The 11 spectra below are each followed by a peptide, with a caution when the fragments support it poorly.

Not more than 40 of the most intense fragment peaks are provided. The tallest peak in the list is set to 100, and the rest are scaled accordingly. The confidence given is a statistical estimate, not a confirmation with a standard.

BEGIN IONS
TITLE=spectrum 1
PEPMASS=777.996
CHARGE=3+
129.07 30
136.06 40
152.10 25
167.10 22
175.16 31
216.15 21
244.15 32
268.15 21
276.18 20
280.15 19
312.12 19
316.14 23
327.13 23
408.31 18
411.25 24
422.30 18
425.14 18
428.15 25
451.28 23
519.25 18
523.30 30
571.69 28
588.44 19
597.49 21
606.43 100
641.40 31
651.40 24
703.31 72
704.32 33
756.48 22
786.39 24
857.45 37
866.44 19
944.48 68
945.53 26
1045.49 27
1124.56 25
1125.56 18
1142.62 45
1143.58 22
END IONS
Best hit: DKT[Phospho]PVQSQQPSATT[Phospho]PSGADEK
ID confidence: moderate
Other possibilities: DKT[Phospho]PVQSQQPSAT[Phospho]TPSGADEK (very low); DKT[Phospho]PVQSQQPS[Phospho]ATTPSGADEK (very low)
Protein match: 26S proteasome non-ATPase regulatory subunit 2 (Psmd2, Q8VDM4)
Observed mass: 2330.966 Da
Labelled peaks (first sequence): 129.07 = y1-H2O | 216.15 = a2 | 244.15 = b2 | 276.18 = y2 | 327.13 = b3-H3PO4 | 425.14 = b3 | 519.25 = y5 | 523.30 = b5-H3PO4 or y11-H3PO4++ | 606.43 = y6 | 651.40 = b6-H3PO4 | 703.31 = y7 | 704.32 = y7 M+1 | 786.39 = y8-H3PO4 | 866.44 = b8-H3PO4 or y8-H2O

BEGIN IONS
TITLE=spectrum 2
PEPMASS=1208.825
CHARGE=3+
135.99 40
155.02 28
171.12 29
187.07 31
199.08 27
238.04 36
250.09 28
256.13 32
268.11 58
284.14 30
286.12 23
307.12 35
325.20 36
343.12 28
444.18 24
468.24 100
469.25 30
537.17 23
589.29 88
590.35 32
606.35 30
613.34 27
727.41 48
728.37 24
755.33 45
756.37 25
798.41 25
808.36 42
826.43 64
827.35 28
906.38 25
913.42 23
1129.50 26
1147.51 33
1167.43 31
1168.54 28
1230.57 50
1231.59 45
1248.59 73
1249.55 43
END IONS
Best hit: none found
Observed mass: 3623.453 Da

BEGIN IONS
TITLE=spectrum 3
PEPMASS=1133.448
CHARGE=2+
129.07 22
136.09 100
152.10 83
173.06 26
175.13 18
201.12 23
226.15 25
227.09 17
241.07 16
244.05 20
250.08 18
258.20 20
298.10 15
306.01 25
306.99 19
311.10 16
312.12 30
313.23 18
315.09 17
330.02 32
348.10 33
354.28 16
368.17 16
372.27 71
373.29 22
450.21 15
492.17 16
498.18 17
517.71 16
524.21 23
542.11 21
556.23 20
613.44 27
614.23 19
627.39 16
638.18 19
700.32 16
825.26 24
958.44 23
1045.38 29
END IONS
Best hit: no reliable match
Observed mass: 2264.881 Da

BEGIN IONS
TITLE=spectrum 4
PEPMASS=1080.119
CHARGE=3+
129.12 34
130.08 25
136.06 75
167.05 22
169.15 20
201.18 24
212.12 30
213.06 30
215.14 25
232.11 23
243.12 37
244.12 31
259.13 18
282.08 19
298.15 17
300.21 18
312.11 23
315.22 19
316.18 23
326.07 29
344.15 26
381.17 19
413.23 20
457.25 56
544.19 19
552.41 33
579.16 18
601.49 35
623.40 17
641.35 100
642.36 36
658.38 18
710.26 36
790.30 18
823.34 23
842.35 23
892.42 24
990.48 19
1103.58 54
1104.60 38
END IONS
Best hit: no peptide assigned
Observed mass: 3237.335 Da

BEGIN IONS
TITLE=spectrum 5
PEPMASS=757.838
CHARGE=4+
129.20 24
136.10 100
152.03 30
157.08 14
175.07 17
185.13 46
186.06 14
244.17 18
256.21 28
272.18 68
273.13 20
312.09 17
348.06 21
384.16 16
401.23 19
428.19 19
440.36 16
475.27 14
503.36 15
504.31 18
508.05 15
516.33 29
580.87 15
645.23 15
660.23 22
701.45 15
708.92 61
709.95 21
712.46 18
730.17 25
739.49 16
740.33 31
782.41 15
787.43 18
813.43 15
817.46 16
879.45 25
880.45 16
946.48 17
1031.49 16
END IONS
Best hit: no reliable match
Observed mass: 3027.323 Da

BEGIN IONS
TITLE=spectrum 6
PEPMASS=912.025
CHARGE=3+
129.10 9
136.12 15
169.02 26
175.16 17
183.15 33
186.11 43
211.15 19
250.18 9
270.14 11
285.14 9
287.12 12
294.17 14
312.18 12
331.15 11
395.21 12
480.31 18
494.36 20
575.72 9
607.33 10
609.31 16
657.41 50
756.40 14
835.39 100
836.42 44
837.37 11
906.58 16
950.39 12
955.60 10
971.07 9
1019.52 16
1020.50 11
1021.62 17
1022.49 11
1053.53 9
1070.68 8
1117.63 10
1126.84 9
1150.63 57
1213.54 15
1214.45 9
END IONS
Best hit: no confident match
Observed mass: 2733.053 Da

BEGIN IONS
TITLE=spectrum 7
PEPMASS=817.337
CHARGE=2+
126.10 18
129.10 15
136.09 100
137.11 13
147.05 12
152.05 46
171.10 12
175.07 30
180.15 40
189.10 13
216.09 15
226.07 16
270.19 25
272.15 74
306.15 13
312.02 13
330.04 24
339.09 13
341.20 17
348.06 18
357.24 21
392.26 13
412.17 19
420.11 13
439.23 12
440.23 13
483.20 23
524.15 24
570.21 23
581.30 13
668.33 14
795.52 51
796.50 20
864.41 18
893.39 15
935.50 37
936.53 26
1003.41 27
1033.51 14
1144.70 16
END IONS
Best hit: VSTSQAS[Phospho]PQSAAS[Phospho]PR
ID confidence: high
Theoretical neutral mass: 1632.6546 Da
Share of listed intensity explained: 37%
Protein match: RB1-inducible coiled-coil protein 1 (Rb1cc1, Q9ESK9)
Observed mass: 1632.659 Da
Residues the ladder does not order: V1-S7, P8-Q9
Labelled peaks: 175.07 = y1 | 270.19 = b3-H2O | 272.15 = y2 | 341.20 = y3-H3PO4 | 357.24 = b4-H2O | 412.17 = y4-H3PO4 | 439.23 = y3 | 483.20 = y5-H3PO4 | 570.21 = y6-H3PO4 | 581.30 = y5 | 668.33 = y6 | 795.52 = y8-H3PO4 | 893.39 = y8 | 1033.51 = y10-H3PO4

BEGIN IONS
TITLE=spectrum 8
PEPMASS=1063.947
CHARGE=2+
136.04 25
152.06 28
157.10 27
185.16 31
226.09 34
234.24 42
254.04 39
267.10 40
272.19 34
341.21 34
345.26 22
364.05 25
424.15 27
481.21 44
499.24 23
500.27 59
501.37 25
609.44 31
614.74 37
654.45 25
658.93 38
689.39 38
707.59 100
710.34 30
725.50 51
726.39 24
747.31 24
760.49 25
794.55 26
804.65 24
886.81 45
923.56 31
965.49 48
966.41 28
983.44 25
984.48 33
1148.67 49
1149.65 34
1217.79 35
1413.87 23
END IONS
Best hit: no confident match
Observed mass: 2125.879 Da

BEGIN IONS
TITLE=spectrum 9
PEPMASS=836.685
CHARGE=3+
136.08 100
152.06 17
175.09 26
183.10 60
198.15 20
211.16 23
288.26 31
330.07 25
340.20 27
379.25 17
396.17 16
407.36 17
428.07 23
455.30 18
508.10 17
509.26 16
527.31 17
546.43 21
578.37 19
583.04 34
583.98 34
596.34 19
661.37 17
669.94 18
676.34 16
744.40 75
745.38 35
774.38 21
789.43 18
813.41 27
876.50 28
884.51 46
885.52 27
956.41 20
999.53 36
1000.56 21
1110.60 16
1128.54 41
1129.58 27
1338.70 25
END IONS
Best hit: S[Phospho]KTPPSNLS[Phospho]PIEDAS[Phospho]PTEELR
ID confidence: very low
Other possibilities: S[Phospho]KTPPS[Phospho]NLSPIEDAS[Phospho]PTEELR (very low); S[Phospho]KT[Phospho]PPSNLSPIEDAS[Phospho]PTEELR (very low); SKT[Phospho]PPSNLS[Phospho]PIEDAS[Phospho]PTEELR (very low)
Protein match: Protein bassoon (Bsn, O88737)
Observed mass: 2507.033 Da
Labelled peaks (first sequence): 175.09 = y1 | 198.15 = b2-H3PO4 | 288.26 = y2 | 379.25 = b3-H2O | 396.17 = b4-H3PO4 | 407.36 = y7-H3PO4++ | 546.43 = y4 | 661.37 = b6-NH3 or y11-H2O++ | 669.94 = y12-H3PO4++ | 744.40 = y6 | 745.38 = y6 M+1 | 774.38 = b7-H2O | 813.41 = y7-H3PO4 | 884.51 = y8-H3PO4 | 885.52 = y8-H3PO4 M+1 | 999.53 = y9-H3PO4 | 1000.56 = y9-H3PO4 M+1 | 1128.54 = y10-H3PO4 | 1129.58 = y10-H3PO4 M+1 | 1338.70 = y12-H3PO4

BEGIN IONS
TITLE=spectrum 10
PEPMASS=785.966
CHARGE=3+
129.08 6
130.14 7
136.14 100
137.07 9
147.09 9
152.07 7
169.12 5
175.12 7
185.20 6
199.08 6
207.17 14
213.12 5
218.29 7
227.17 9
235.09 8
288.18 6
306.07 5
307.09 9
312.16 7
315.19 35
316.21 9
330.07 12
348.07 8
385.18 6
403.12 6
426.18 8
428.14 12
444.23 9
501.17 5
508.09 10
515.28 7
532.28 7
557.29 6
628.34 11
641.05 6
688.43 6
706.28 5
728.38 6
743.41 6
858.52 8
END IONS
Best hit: none found
Observed mass: 2354.876 Da

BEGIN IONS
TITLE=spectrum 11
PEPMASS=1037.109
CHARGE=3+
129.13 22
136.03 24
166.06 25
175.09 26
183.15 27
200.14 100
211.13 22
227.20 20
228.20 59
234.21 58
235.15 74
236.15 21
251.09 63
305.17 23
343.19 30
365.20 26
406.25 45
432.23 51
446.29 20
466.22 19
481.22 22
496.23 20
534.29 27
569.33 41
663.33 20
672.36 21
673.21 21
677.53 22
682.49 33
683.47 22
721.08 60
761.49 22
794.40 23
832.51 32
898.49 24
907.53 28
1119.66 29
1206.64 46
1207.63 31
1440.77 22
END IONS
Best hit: no reliable match
Observed mass: 3108.305 Da

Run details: Species of origin: Mus musculus. Measured on Orbitrap Fusion Lumos. Expect fragment mass errors of up to 0.5 m/z.